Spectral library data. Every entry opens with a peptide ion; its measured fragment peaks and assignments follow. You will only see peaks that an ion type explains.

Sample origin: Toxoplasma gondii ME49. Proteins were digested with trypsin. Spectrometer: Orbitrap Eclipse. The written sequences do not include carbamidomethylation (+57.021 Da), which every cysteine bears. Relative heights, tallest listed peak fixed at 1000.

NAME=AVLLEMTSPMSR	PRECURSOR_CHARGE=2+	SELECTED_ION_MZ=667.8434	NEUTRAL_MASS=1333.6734
102.055; 156 [immonium E],
143.118; 203 [a2],
171.114; 229 [b2],
175.119; 766 [y1],
284.197; 388 [b3],
577.271; 256 [y5],
678.327; 343 [y6],
845.440; 1000 [b8],
938.406; 781 [y8],
1051.507; 550 [y9]
$$$$
Confidence: secure

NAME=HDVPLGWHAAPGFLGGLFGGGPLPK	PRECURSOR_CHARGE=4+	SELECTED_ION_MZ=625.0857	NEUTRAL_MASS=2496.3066
110.071; 152 [immonium H],
120.081; 784 [immonium F],
244.166; 498 [y2],
253.094; 235 [b2],
302.151; 127 [int PGF],
334.153; 139 [b3-H2O],
352.163; 236 [b3],
454.305; 101 [y4],
471.735; 118 [b8^2],
507.251; 119 [b9^2],
529.277; 164 [int PGFLGG],
542.773; 281 [b10^2],
543.272; 289 [b10^2+i],
548.320; 384 [y12-NH3^2],
568.348; 235 [y6],
619.809; 539 [b12^2],
693.339; 928 [b13^2],
749.887; 136 [b14^2],
772.436; 1000 [y8],
778.402; 98 [b15^2],
778.897; 108 [b15^2+i],
806.907; 688 [b16^2],
999.565; 244 [y11],
1013.507; 148 [b9],
1084.534; 357 [b10]
$$$$
Confidence: secure